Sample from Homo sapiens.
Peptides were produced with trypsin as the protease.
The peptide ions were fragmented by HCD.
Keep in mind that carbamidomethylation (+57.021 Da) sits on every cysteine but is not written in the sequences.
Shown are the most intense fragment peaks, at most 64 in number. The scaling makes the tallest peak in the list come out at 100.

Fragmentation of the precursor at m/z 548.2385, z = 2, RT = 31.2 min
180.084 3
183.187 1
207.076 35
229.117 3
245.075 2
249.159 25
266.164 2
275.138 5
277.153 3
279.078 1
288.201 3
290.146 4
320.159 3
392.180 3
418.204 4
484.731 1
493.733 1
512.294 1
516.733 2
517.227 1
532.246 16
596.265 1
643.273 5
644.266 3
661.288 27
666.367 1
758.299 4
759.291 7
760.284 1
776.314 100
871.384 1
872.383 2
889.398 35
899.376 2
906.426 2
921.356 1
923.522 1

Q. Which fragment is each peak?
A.
ion	m/z
y2 +DR	290.15
y3 +Q	418.20
y4 +N	532.25
y5 +E	661.29
y6 +D	776.31
y7 +I	889.40
b1 +[Carbamyl]-Y	207.08
b2 +I	320.16
b7	921.36
y5-H2O	643.27
y5-NH3	644.27
y6-H2O	758.30
y6-NH3	759.29
y7-H2O	871.38
internal-ID	229.12
internal-DE	245.08

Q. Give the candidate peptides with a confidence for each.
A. [Carbamyl]-YIDENQDR [99%]